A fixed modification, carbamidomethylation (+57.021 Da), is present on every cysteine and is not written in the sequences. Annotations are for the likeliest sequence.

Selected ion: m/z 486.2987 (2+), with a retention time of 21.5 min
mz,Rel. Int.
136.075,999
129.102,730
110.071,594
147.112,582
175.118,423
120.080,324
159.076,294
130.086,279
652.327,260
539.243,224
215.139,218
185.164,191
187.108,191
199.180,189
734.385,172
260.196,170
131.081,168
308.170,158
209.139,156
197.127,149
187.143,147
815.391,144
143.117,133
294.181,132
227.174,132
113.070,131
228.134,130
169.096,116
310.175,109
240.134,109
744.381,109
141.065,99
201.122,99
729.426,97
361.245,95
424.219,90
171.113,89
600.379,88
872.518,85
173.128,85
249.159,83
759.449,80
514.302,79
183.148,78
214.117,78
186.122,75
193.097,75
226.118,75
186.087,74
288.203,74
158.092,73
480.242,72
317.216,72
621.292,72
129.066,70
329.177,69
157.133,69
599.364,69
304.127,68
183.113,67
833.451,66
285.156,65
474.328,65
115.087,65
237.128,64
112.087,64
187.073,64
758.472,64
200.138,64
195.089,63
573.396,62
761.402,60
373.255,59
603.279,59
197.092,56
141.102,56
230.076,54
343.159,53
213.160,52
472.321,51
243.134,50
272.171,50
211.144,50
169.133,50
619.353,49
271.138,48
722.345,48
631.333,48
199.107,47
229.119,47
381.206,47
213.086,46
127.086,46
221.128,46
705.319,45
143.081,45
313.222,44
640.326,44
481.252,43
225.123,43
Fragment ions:
* 129.102 = y1-H2O+
* 130.086 = y1-NH3+
* 147.112 = y1+
* 186.122 = a2+
* 197.092 = b2-NH3+
* 214.117 = b2+
* 260.196 = y2+
* 271.138 = b3+
* 361.245 = y3+
* 474.328 = y4+
* 573.396 = y5+
* 758.472 = y7+
* 872.518 = y8+
Peptide: VNGQVITIK
Assignment confidence: 0.90
Other possibilities: none found
Chemical formula: C43H78N12O13
Calculated monoisotopic mass: 970.5811 Da
Mass error: +1.8 ppm
Intensity explained: 19%
Stretches of unproven order: none
Further peaks fit a co-eluting peptide: GTYLDNYK [z=2] - b2+ 159.076, y2+ 310.175, y3+ 424.219, y4+ 539.243, y5+ 652.327, y6+ 815.391

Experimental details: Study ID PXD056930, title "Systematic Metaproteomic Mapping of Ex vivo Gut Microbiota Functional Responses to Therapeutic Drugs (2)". Sample conditions: organism: human gut metagenome; material: feces (ex vivo cultured gut microbiota). Proteins were cut into peptides with trypsin. Spectra from Orbitrap Exploris 480, fragmentation method HCD.